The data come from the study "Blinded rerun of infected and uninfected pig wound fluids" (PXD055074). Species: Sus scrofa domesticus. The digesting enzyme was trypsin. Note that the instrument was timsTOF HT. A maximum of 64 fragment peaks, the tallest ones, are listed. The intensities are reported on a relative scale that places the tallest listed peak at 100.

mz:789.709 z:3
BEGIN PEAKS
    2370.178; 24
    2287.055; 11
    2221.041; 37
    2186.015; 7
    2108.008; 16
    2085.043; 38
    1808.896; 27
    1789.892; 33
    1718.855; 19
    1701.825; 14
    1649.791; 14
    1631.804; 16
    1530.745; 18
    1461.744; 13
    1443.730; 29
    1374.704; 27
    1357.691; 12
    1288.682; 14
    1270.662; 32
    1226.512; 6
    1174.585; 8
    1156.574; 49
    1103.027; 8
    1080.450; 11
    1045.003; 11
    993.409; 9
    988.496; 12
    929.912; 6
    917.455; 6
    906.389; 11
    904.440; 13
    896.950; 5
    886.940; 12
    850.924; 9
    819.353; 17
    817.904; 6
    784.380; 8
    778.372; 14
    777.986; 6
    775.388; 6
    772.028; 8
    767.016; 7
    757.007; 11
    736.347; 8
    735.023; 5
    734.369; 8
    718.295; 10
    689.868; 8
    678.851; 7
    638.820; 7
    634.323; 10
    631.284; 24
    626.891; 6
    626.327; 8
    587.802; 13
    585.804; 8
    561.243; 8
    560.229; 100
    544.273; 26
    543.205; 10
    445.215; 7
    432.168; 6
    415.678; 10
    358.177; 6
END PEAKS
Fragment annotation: [(560.229, "y5"), (718.295, "y7 +SA"), (819.353, "y8 +T"), (906.389, "y9 +S"), (993.409, "y10 +S"), (1080.450, "y11 +S"), (917.455, "b8"), (988.496, "b9 +A"), (544.273, "b10++ +V"), (1174.585, "b11 +S"), (587.802, "b11++"), (1374.704, "b13 +IS"), (1461.744, "b14 +S"), (1649.791, "b16 +ST"), (904.440, "b18++ +SA"), (2221.041, "b22"), (543.205, "y5-NH3"), (1156.574, "b11-H2O"), (1270.662, "b12-NH3"), (1357.691, "b13-NH3"), (678.851, "b13-H2O++"), (1443.730, "b14-H2O"), (1530.745, "b15-H2O"), (1631.804, "b16-H2O"), (1718.855, "b17-H2O"), (1789.892, "b18-H2O"), (1045.003, "b21-H2O++"), (561.243, "int. ERM[+15.9949]Q")]
Best hit: GLVERM[+15.9949]QSAVSISSSTSAPSDNQ
P(correct): 0.99
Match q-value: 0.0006
Precursor neutral mass: 2366.105 Da
Residues the ladder does not order: G1-S8, S17-A18, P19-N22